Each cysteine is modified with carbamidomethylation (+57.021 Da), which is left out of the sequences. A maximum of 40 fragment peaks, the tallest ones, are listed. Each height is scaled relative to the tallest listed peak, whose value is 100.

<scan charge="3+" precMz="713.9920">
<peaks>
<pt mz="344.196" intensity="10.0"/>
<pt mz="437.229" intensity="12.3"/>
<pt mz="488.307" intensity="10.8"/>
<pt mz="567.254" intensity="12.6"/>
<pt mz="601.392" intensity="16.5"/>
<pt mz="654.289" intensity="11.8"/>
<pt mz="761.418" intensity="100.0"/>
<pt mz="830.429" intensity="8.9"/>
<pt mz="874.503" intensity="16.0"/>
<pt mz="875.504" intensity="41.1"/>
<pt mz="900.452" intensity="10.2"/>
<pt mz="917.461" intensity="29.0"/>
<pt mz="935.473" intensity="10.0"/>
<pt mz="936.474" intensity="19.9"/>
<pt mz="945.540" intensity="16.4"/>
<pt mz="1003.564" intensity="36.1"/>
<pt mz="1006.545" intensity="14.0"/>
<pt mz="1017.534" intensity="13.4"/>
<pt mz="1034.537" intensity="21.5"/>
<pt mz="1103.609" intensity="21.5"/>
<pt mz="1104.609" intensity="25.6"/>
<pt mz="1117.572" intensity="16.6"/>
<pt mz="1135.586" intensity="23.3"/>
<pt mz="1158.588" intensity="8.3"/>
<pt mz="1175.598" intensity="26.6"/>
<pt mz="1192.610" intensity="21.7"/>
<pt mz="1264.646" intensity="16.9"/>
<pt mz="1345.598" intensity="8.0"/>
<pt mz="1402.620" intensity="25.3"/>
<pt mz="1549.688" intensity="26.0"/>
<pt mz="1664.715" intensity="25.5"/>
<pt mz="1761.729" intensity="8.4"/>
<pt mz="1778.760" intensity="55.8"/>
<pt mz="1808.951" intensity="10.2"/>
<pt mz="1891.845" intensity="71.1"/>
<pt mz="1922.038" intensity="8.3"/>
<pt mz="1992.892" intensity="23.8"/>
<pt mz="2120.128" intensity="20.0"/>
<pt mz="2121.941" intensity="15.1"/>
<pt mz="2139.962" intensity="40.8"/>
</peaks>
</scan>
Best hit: FTLNDFGFM[Oxidation]IFHSPYCK
Match confidence: 98%
Chemical formula: C101H138N22O26S2 | Precursor error: -2.4 ppm | Bond coverage: 9 of 16 | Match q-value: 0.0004 | Source protein: Hydroxymethylglutaryl-CoA synthase, cytoplasmic (Hmgcs1, Q8JZK9) | Protein positions: 253-269 | Species: Mus musculus | Precursor neutral mass: 2138.954 Da | Order not shown by the fragments: F8-H12, P14-K17
Peak annotations: 1891.845 y15, 1778.760 y14, 2139.962 prec, 1549.688 y12, 1664.715 y13, 1402.620 y11, 1992.892 y16, 567.254 y4, 654.289 y5, 344.196 b3-H2O, 1761.729 y14-NH3, 1345.598 y10

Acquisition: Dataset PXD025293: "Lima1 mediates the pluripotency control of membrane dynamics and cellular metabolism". Source species: Mus musculus. Protease for the digest: trypsin. Source instrument: timsTOF Pro. Fragment peaks have been charge-reduced to 1+ wherever their charge could be determined.